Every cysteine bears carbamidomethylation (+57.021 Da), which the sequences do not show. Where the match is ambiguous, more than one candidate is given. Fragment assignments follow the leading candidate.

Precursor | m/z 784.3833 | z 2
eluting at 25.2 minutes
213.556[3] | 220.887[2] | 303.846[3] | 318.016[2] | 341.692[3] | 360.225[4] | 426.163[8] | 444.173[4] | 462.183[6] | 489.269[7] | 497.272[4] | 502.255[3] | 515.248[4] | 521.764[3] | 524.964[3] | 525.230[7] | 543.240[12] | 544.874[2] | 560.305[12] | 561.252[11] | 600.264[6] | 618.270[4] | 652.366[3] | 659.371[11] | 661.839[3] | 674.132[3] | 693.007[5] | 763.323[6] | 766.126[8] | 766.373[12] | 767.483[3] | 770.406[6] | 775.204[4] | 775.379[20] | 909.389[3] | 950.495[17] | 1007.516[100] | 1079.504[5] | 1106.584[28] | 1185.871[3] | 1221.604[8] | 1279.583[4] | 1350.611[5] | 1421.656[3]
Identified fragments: [(360.225, "y4"), (489.269, "y5 +E"), (560.305, "y6 +A"), (659.371, "y7 +V"), (950.495, "y9 +YQ"), (1007.516, "y10 +G"), (1106.584, "y11 +V"), (1221.604, "y12 +D"), (661.839, "y13^2 +T"), (462.183, "b5"), (561.252, "b6 +V"), (618.270, "b7 +G"), (909.389, "b9 +YQ"), (1079.504, "b11 +VA"), (1279.583, "b13 +EA"), (1350.611, "b14 +A"), (1421.656, "b15 +A"), (770.406, "y8-NH3"), (444.173, "b5-H2O"), (543.240, "b6-H2O"), (600.264, "b7-H2O"), (763.323, "b8-H2O"), (775.379, "p-H2O^2")]
ID: TGSTDVGYQVAEAAAK (99%)
PTMs: none; Elemental formula: C66H106N18O26; Precursor error: -0.3 ppm; Cleavages seen: 12 of 15; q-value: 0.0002; Protein match: Putative aldehyde dehydrogenase AldA (aldA, Q99X54); Measured neutral mass: 1566.752 Da

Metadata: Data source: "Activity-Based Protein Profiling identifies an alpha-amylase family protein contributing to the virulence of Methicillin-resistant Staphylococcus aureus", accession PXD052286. Organism of origin: Staphylococcus aureus. Live cells labelled with biotinylated probes (2 µM) or DMSO, lysed in RIPA, streptavidin enrichment, on-bead trypsin digestion, C18 cleanup; nanoLC C18 60 min gradient, Orbitrap Exploris 480 DDA Top20; Proteome Discoverer 2.5. The sample: strain: USA300 JE2; material: cells; medium: tryptic soy agar with 100 mM MgCl2; time: 24 h growth; extract: streptavidin enrichment of probe-labelled proteins. The protease here was trypsin. These are CID spectra.